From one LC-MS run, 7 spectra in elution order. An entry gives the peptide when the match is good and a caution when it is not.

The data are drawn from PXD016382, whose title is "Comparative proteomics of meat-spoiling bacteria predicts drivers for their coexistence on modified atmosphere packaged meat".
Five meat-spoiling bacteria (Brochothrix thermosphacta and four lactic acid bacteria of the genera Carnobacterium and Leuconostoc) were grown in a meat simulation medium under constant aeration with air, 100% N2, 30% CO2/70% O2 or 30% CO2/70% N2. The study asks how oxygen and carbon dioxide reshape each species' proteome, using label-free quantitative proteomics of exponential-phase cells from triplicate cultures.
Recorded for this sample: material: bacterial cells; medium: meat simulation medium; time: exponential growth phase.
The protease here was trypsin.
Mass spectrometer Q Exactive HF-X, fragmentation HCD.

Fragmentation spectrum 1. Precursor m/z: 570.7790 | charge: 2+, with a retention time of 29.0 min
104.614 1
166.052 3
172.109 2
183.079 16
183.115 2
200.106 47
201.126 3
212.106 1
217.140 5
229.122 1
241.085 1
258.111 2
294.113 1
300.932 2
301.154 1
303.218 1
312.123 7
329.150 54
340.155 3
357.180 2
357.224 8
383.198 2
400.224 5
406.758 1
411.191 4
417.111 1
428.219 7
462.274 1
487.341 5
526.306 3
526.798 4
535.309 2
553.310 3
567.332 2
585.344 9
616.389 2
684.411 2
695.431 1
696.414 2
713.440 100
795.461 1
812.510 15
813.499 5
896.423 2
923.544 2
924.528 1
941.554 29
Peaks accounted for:
a2	217.14
y7	896.42
Best candidate: MIEQNYTNK, probability 60%

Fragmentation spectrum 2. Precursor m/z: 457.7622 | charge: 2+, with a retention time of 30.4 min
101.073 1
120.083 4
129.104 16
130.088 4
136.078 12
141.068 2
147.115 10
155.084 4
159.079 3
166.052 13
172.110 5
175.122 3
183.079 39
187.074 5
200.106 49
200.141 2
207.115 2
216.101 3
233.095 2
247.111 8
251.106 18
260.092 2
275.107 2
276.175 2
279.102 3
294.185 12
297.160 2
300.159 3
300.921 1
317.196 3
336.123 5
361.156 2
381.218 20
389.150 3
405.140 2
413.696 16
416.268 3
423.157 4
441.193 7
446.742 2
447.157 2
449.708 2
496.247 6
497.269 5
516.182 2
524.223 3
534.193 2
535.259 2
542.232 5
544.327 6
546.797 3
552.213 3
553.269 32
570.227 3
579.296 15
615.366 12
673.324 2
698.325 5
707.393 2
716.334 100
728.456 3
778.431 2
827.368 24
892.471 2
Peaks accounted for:
y6	615.37
y5	544.33
b2	187.07
y4	416.27
y7	728.46
a2	159.08
y1	175.12
b3	300.16
y3	317.20
imm. Q	101.07
Best candidate: GEIAQVAAR, probability 90%
Likely co-fragmented peptide: AQYGDSFK, 2+, precursor 458.22. Ions: y1 147.12, b2 200.11, y2 294.19, y3 381.22, y4 496.25, y5 553.27, y6 716.33

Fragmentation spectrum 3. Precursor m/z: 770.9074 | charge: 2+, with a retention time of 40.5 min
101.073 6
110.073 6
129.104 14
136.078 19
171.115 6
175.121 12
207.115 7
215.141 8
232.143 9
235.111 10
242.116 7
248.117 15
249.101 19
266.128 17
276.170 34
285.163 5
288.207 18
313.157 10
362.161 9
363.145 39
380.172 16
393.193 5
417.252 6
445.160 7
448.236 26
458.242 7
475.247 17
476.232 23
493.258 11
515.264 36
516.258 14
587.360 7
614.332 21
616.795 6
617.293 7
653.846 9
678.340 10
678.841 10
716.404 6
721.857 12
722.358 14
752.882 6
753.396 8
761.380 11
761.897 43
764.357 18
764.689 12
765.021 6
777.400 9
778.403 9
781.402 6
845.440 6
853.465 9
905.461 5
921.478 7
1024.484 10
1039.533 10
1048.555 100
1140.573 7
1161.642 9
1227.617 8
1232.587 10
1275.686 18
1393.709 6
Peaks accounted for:
y9	1048.56
prec-H2O++	761.90
b3-NH3	363.15
y2	276.17
b4-NH3	476.23
b2-NH3	249.10
imm. Y	136.08
y11	1275.69
b2	266.13
b4-H2O	475.25
b3	380.17
b2-H2O	248.12
y1	175.12
b4	493.26
b3-H2O	362.16
y10	1161.64
imm. H	110.07
a1	101.07
int GL	171.12
Best candidate: QHNIPGLYQVDTR, probability 90%
Likely co-fragmented peptide: QWM[Oxidation]EEVKEPNDQYVGPEGR, 3+, precursor 769.69. Ions: y2 232.14, y4 458.24, y5 515.26, y6 614.33, y7 777.40, y8 905.46

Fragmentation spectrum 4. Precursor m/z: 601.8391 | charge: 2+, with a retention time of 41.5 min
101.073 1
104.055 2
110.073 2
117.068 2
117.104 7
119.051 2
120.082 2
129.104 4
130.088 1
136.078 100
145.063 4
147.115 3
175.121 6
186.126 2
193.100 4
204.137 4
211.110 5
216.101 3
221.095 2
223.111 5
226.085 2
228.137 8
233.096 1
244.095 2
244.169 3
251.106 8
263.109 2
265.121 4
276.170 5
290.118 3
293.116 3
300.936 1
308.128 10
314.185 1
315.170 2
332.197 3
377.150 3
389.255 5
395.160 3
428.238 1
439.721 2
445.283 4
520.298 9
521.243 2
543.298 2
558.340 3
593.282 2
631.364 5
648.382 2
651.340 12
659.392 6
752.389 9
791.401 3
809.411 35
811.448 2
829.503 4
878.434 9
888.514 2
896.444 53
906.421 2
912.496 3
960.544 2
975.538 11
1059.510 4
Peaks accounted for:
y9	975.54
b2	228.14
b2-NH3	211.11
y5	631.36
y2	204.14
y1-H2O	129.10
y4	445.28
y3	332.20
y1	147.12
b3	315.17
y10-H2O++	543.30
y2-H2O	186.13
imm. Q	101.07
y3-H2O	314.19
y1-NH3	130.09
Best candidate: VQSGTVWLQGK, probability 90%

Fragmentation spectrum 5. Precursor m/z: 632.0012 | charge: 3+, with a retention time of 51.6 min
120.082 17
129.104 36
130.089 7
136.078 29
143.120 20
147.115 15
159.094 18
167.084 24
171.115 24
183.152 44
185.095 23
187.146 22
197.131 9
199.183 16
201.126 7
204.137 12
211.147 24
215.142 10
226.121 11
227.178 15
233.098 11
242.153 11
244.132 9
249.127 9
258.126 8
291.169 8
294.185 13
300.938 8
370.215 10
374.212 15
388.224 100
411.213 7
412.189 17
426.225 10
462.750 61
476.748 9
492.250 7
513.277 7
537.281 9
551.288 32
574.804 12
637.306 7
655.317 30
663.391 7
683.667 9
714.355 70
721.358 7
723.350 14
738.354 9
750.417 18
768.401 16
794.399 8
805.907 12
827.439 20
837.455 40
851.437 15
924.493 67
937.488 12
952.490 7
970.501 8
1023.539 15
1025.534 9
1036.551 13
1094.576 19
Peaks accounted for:
y4	388.22
y6	714.36
y8	924.49
y8++	462.75
int PI-CO	183.15
y1-H2O	129.10
y5	551.29
b5	655.32
imm. Y	136.08
int PS-H2O	167.08
int PI	211.15
int PS	185.10
int IT-CO	187.15
y7	827.44
imm. F	120.08
int TFY	412.19
b6	768.40
int PIY	374.21
y1	147.12
b7-H2O	851.44
y2	204.14
b2-H2O	226.12
b7-H2O++	426.23
y4-H2O	370.22
int IT	215.14
int IT-H2O	197.13
b2	244.13
int TF	249.13
b8-H2O++	476.75
y9	1025.53
b8	970.50
y3	291.17
y1-NH3	130.09
b8-H2O	952.49
y9++	513.28
b4	492.25
b5-H2O	637.31
Best candidate: DKTFYITTPIYYPSGK, probability 99%
Likely co-fragmented peptide: LIVTIADQSFR, 2+, precursor 631.87. Ions: b2 227.18, y4 537.28, y6 723.35, y8 937.49, y9 1036.55

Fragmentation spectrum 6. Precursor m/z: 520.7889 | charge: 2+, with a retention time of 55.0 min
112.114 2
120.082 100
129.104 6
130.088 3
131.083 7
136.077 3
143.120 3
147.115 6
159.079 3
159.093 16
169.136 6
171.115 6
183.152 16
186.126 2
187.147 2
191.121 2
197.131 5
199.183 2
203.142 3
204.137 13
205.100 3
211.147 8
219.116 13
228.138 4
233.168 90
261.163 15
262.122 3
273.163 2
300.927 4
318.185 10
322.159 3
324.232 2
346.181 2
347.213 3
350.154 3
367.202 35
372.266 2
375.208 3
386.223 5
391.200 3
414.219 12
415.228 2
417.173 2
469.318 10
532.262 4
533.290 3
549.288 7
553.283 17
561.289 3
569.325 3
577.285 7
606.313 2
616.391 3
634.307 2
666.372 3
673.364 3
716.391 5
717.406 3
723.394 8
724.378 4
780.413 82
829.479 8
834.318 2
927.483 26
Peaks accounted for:
imm. F	120.08
a2	233.17
y7	780.41
y3	367.20
y8	927.48
y4	553.28
imm. W	159.09
b2	261.16
y2	204.14
int GGLW	414.22
b3	318.19
y6	723.39
int GL	171.12
y1-H2O	129.10
y1	147.12
int GGL	228.14
y5	666.37
int WY-CO	322.16
b4	375.21
int GL-CO	143.12
y1-NH3	130.09
int FGG	262.12
int FG	205.10
int WY	350.15
a4	347.21
imm. Y	136.08
y2-H2O	186.13
Best candidate: LFGGLWYGK, probability 99%

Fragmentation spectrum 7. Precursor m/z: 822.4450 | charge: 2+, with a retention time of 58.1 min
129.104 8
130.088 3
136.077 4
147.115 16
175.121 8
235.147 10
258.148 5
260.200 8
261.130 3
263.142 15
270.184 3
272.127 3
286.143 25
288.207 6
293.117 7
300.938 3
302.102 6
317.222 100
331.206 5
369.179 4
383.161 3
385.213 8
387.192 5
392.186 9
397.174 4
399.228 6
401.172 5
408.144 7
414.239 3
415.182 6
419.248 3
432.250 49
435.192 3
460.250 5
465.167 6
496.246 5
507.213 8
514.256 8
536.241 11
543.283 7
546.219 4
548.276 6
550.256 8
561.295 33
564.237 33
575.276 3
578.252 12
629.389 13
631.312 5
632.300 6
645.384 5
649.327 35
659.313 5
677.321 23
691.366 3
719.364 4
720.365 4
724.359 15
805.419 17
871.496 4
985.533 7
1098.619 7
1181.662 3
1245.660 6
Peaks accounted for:
b3	286.14
y5	629.39
y1	175.12
y9	1098.62
y8	985.53
y2	288.21
y10	1245.66
b4	399.23
a3	258.15
y7	871.50
y3	419.25
y10-CH4SO	1181.66
Best candidate: DGLLM[Oxidation]LNNQPLMIR, probability 90%